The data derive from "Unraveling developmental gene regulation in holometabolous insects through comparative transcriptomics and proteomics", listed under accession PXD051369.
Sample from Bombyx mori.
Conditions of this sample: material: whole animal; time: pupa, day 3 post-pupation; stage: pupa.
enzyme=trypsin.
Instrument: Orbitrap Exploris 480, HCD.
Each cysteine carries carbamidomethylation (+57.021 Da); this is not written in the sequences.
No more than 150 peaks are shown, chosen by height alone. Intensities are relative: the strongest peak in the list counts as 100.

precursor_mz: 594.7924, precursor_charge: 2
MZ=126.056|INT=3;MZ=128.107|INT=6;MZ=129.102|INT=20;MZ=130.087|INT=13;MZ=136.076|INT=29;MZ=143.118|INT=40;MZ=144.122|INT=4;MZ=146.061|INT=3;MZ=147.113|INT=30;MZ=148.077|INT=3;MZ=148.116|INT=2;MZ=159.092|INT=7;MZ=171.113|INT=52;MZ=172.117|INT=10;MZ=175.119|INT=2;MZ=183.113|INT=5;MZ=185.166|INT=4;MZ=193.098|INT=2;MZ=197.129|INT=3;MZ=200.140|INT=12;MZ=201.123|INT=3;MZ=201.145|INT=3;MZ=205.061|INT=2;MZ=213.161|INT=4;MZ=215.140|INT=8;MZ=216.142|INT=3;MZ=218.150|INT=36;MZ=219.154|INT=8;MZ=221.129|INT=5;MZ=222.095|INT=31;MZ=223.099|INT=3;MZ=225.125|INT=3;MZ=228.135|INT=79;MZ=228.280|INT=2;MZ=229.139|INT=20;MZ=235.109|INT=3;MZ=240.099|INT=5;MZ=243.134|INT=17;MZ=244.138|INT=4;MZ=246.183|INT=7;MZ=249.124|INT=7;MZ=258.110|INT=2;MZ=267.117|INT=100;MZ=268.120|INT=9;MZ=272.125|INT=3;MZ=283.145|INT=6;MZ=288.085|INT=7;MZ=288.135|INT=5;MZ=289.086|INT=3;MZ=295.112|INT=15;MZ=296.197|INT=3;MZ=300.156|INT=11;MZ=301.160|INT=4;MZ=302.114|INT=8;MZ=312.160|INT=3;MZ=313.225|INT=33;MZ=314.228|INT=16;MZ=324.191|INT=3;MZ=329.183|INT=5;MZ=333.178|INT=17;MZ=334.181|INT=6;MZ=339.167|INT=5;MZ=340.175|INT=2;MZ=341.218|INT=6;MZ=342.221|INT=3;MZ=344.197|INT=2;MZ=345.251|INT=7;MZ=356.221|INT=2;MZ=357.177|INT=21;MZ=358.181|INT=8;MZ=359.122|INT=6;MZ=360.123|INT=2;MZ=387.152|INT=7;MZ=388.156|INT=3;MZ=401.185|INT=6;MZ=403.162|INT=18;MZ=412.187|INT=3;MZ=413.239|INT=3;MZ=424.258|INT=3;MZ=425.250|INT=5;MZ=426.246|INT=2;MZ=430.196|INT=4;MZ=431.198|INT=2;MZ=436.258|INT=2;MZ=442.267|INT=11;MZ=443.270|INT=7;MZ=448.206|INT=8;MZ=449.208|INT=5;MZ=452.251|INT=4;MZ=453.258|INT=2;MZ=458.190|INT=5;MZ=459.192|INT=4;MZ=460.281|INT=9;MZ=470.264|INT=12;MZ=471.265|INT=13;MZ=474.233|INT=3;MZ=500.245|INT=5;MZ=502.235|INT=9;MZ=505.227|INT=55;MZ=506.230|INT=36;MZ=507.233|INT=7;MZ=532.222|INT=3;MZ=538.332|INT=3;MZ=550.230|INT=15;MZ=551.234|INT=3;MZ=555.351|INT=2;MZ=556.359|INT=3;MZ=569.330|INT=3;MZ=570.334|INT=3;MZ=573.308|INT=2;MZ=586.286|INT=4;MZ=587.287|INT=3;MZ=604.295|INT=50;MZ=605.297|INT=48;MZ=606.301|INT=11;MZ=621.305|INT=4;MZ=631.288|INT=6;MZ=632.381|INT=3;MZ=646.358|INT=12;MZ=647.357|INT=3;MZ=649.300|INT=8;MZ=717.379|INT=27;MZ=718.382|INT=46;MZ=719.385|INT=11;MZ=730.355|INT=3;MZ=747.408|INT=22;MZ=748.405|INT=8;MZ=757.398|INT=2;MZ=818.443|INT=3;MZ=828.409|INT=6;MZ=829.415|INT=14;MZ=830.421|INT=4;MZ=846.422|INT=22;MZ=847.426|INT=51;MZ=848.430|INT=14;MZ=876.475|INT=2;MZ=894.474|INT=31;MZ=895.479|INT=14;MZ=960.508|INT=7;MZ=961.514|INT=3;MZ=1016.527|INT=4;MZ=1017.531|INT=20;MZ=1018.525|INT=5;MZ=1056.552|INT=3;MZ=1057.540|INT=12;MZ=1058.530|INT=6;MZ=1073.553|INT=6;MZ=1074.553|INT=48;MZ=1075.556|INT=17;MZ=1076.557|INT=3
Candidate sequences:
1. MYFTWDVVK: confident, 99%
Chemical formula: C58H81N11O14S | Calculated mass: 1187.5685 Da | Precursor error: +1.5 ppm | Intensity explained: 25% | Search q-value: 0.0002 | Order not fixed by the main ion series: none
Annotation:
- a2, 267.12
- y7, 894.47
- y1, 147.11
- Imm-Y, 136.08
- y6, 747.41
- y1-H2O, 129.10
- int(TWD), 403.16
- b2, 295.11
- int(FTWD), 550.23
- y7 M+1, 895.48
- y1-NH3, 130.09
- y5, 646.36
- y8, 1057.54
- y4-H2O, 442.27
- int(TWDV), 502.24
- a2 M+1, 268.12
- y4, 460.28
- y6 M+1, 748.41
- y2, 246.18
- y3, 345.25
- Imm-W, 159.09
- y4-H2O M+1, 443.27
- int(WDV), 401.19
- prec-NH3++, 586.29
- y5 M+1, 647.36
- int(FTWD) M+1, 551.23
- int(YFT), 412.19
- y1 M+1, 148.12
- y7-H2O, 876.48